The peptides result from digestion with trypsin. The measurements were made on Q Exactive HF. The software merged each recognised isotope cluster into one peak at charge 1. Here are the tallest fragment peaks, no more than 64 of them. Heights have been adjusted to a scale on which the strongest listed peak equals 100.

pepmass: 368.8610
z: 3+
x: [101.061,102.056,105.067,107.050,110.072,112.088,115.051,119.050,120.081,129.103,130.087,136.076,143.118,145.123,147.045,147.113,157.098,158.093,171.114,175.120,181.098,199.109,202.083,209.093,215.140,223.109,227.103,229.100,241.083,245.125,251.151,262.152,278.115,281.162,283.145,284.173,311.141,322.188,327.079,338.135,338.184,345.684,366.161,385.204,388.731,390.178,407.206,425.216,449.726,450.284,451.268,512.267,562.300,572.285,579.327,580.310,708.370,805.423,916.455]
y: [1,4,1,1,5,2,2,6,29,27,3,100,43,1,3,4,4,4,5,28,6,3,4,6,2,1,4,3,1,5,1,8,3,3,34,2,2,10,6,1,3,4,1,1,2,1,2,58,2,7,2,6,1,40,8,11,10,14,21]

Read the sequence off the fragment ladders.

The precursor is at m/z 368.8610, its charge is 3+, and its neutral mass is 1103.561 Da.

Reading from the C-terminal end, the y series starts at water plus a proton (19.018):
y1 175.120: +156.102 = R
y2 322.188: +147.068 = F
y3 450.284: +128.096 = K
y4 579.327: +129.043 = E
y5 708.370: +129.043 = E
y6 805.423: +97.053 = P
The last y ion falls 299.15 short of MH+, which corresponds to a mass that would fit L/I + W

From these steps alone: <299.15>PEEKFR.

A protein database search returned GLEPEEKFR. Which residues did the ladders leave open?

GLE accounts for the 299.15 gap (calc. 299.148).
The peptide's calculated mass is 1103.561 Da.

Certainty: very strong
Fragment assignments: 102.056 imm E; 112.088 imm R-NH3; 120.081 imm F; 143.118 a2; 158.093 y1-NH3; 171.114 b2; 175.120 y1; 281.162 y4-H2O 2+; 322.188 y2; 345.684 y5-H2O 2+; 450.284 y3; 562.300 y4-NH3; 579.327 y4; 708.370 y5; 805.423 y6; 916.455 y7-H2O